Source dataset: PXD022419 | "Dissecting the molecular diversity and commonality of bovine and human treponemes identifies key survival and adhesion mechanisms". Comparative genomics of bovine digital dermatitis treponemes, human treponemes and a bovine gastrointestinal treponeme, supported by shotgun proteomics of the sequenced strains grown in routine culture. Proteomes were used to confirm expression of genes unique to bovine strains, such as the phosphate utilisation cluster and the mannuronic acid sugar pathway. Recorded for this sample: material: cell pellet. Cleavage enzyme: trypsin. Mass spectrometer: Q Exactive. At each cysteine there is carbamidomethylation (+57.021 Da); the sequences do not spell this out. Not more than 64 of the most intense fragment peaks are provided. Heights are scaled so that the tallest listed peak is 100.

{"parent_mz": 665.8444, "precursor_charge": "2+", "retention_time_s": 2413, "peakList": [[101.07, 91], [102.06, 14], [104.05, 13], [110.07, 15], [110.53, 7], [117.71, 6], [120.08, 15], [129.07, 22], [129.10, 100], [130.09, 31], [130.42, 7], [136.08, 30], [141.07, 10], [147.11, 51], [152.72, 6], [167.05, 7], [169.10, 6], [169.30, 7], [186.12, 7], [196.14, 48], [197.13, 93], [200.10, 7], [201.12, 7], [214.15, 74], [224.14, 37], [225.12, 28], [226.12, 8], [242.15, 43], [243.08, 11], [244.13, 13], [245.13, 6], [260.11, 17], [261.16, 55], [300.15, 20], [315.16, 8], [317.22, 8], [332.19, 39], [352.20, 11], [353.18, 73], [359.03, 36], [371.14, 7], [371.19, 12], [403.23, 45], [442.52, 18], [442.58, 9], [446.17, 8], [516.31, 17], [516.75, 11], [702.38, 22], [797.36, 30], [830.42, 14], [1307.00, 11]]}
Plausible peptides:
- QLQMQADIAANK: 99%
Modifications: none
Chemical formula: C55H95N17O19S
Calculated mass: 1329.6711 Da
Precursor error: +2.4 ppm
Explained intensity: 65%
Bonds covered: 7 of 11
Residues the ladder does not order: Q1-L2, Q3-Q5, A6-D7
Fragment annotation: 147.11: y1 | 261.16: y2 | 332.19: y3 | 403.23: y4 | 516.31: y5 | 702.38: y7 | 242.15: b2 | 129.10: y1-H2O | 130.09: y1-NH3 | 244.13: y2-NH3 | 315.16: y3-NH3 | 224.14: b2-H2O | 225.12: b2-NH3 | 352.20: b3-H2O | 353.18: b3-NH3 | 797.36: b7-H2O | 101.07: a1 | 214.15: a2 | 200.10: int(QA) | 260.11: int(QM) | 300.15: int(ADI) | 371.19: int(ADIA) | 446.17: int(MQAD) | 104.05: M immonium